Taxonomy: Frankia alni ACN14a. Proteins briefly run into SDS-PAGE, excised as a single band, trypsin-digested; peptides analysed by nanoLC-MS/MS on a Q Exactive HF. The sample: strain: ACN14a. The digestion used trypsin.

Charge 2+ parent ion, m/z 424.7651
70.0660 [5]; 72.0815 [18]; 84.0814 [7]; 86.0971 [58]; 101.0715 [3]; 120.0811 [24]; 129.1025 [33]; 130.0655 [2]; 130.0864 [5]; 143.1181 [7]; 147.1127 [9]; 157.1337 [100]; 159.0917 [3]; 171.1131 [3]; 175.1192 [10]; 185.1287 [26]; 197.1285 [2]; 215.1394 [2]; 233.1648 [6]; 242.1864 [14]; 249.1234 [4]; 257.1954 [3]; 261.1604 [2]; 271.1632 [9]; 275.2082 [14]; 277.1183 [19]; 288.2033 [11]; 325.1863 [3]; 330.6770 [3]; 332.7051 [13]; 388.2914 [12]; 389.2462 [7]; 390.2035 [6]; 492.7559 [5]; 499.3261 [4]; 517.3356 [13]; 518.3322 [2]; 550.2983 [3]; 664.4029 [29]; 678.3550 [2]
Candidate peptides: {"ALFEIKK": "99%"}
Elemental formula: C41H69N9O10
Precursor error: -1.3 ppm
Bond coverage: 6 of 6
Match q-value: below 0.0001
Protein match: Probable transcriptional regulatory protein (FRAAL2159, Q0RNS8)
Neutral mass: 847.516 Da
Order not shown by the fragments: none
Peak annotations:
70.0660 [5] [n/a]; 72.0815 [18] [n/a]; 84.0814 [7] [Imm-K-NH3]; 86.0971 [58] [Imm-L/I]; 101.0715 [3] [n/a]; 120.0811 [24] [Imm-F]; 129.1025 [33] [y1-H2O]; 130.0655 [2] [n/a]; 130.0864 [5] [y1-NH3]; 143.1181 [7] [n/a]; 147.1127 [9] [y1]; 157.1337 [100] [a2]; 159.0917 [3] [n/a]; 171.1131 [3] [n/a]; 175.1192 [10] [n/a]; 185.1287 [26] [b2]; 197.1285 [2] [n/a]; 215.1394 [2] [n/a]; 233.1648 [6] [internal LF-CO]; 242.1864 [14] [internal IK]; 249.1234 [4] [internal FE-CO]; 257.1954 [3] [y2-H2O]; 261.1604 [2] [internal LF]; 271.1632 [9] [n/a]; 275.2082 [14] [y2]; 277.1183 [19] [internal FE]; 288.2033 [11] [n/a]; 325.1863 [3] [n/a]; 330.6770 [3] [n/a]; 332.7051 [13] [y5²⁺]; 388.2914 [12] [y3]; 389.2462 [7] [y6²⁺]; 390.2035 [6] [internal LFE]; 492.7559 [5] [n/a]; 499.3261 [4] [y4-H2O]; 517.3356 [13] [y4]; 518.3322 [2] [n/a]; 550.2983 [3] [n/a]; 664.4029 [29] [y5]; 678.3550 [2] [n/a]